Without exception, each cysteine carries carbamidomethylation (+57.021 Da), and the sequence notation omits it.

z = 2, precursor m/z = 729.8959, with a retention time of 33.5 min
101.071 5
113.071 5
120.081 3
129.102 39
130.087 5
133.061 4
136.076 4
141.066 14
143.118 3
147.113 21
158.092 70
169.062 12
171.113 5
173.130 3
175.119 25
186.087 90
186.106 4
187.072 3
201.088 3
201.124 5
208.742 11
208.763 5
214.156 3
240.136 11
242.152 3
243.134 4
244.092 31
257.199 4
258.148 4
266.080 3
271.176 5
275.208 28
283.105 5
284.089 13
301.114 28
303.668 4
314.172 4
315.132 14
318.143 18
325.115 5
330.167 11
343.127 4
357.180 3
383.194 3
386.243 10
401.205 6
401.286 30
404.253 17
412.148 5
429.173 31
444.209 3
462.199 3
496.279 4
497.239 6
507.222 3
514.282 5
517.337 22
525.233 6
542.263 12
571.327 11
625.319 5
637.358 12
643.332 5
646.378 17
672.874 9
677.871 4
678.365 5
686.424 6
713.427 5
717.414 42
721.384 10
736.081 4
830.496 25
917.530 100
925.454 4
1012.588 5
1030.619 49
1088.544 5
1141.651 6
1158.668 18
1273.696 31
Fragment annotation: 147.113 (y1 +K); 275.208 (y2 +K); 404.253 (y3 +E); 517.337 (y4 +I); 646.378 (y5 +E); 717.414 (y6 +A); 830.496 (y7 +L); 917.530 (y8 +S); 1030.619 (y9 +L); 1158.668 (y10 +Q); 1273.696 (y11 +D); 637.358 (y11^2); 672.874 (y12^2 +A); 186.087 (b2 +NA); 301.114 (b3 +D); 429.173 (b4 +Q); 542.263 (b5 +L); 129.102 (y1-18); 130.087 (y1-17); 257.199 (y2-18); 386.243 (y3-18); 1141.651 (y10-17); 571.327 (y10-17^2); 169.062 (b2-17); 283.105 (b3-18); 284.089 (b3-17); 412.148 (b4-17); 525.233 (b5-17); 158.092 (a2); 721.384 (prec-17^2); 173.130 (internal LS-28); 187.072 (internal AD); 201.088 (internal AE); 201.124 (internal LS); 214.156 (internal QL-28); 242.152 (internal QL); 243.134 (internal EI); 244.092 (internal DQ); 314.172 (internal LAE); 315.132 (internal ADQ); 401.205 (internal SLAE); 444.209 (internal DQLS); 101.071 (Q immonium)
Possible sequences:
1) NADQLSLAEIEKK: 99%
Mods: none | Molecular formula: C62H107N17O23 | Intensity explained: 77% | Cleavages seen: 12 of 12 | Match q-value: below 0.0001 | Observed mass: 1457.777 Da | Residues the ladder does not order: none

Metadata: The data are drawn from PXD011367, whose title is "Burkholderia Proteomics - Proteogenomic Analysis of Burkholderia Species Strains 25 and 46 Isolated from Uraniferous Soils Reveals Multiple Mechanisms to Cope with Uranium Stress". Source species: Burkholderia sp. H5.7(2011). Conditions of this sample: strain: SRS-46; genome: SAMN08567954; material: cells; treatment: uranyl nitrate; dose: 1000 µM uranium; time: 1 day; medium: 4 M medium with 0.04% yeast extract. The digestion used trypsin. Data acquired on Q Exactive.